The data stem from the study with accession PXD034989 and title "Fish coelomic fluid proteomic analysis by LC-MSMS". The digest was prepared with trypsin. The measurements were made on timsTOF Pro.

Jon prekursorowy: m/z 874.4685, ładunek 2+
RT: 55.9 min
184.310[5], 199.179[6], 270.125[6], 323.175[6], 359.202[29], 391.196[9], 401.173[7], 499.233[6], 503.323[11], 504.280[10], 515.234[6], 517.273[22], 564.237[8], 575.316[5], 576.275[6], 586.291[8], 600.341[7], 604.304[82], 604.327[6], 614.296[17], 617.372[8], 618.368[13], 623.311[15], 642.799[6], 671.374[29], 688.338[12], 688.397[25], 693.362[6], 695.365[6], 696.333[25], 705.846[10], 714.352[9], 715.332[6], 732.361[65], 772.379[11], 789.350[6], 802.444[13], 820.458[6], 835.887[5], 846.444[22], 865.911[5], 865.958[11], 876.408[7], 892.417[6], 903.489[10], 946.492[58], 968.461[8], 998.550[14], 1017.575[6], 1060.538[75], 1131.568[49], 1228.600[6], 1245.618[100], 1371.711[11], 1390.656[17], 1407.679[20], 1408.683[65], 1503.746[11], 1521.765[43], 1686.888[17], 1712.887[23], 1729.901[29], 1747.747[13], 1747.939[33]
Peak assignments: a2 (199.18), y3 (359.20), internal IYN (391.20), b4 (503.32), internal LIYN (504.28), y5 (517.27), y6-H2O (586.29), b5-NH3 (600.34), y6 (604.30), y12²⁺ (623.31), b6-NH3 (671.37), b6 (688.40), y13-NH3²⁺ (696.33), y7-H2O (714.35), y7-NH3 (715.33), y7 (732.36), b7 (802.44), p-NH3²⁺ (865.96), b8 (903.49), y9 (946.49), y10 (1060.54), y11 (1131.57), y12-NH3 (1228.60), y12 (1245.62), b13-H2O (1371.71), y13-H2O (1390.66), y13 (1408.68), y14-H2O (1503.75), y14 (1521.77), p (1747.94)
First choice: LLIYNANTLQSGTPSR
Reliability: very strong
Alternatives: n/a
Mods: none | Monoisotopic mass: 1746.9264 Da | Precursor mass error: -2.3 ppm | Intensity explained: 72% | Bonds covered: 11 of 15 | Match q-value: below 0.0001 | Precursor neutral mass: 1746.922 Da